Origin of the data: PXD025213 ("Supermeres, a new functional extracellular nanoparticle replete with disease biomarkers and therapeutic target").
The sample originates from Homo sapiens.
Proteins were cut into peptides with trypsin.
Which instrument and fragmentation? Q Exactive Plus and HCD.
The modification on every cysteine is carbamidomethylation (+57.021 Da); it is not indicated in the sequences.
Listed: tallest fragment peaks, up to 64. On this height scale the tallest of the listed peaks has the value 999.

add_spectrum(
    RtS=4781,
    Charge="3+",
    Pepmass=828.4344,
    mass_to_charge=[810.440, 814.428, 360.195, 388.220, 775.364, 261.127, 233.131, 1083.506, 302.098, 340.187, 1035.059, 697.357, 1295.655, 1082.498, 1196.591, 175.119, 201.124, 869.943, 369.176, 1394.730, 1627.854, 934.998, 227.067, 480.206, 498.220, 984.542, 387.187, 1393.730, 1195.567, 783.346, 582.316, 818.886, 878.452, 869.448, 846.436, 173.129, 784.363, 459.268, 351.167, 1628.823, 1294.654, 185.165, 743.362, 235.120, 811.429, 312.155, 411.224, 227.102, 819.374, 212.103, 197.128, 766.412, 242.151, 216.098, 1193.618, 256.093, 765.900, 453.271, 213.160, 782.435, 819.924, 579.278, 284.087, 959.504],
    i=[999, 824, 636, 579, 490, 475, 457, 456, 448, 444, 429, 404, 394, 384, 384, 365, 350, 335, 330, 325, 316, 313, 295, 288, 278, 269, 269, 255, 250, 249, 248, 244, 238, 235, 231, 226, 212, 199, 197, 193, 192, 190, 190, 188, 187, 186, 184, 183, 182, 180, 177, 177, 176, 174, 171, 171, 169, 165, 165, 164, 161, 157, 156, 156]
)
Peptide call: EDGLTVIQPHSLSFINSEKPSGK, probability 99%
PTMs: none
Elemental formula: C109H175N29O37
Theoretical neutral mass: 2482.2704 Da
Precursor mass error: +4.4 ppm
Matched intensity: 39%
Bonds covered: 12 of 22
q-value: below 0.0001
Species: Homo sapiens
Precursor neutral mass: 2482.281 Da
Order taken from the database: E1-G3, S11-L12, S13-F14, N16-K19, P20-K23
Interpreted peaks: {"227.07": "b2-H2O", "284.09": "b3-H2O", "302.10": "b3", "387.19": "internal DGLT", "388.22": "y4", "498.22": "b5-H2O", "765.90": "y14++", "810.44": "b15-H2O++", "814.43": "y15++", "846.44": "y8", "869.45": "y16-H2O++", "869.94": "y16-NH3++", "878.45": "y16++", "935.00": "y17++", "959.50": "y9", "984.54": "y18++", "1035.06": "y19++", "1193.62": "y11", "1393.73": "y13", "1394.73": "y13 isotope", "1627.85": "y15"}
Probable co-eluting peptide: M(ox)IVVLGEIGGTEEYK, charge 2, m/z 827.42; its peaks: b2 261.13, b3 360.20, b4 459.27, y10 1082.50, y12 1294.65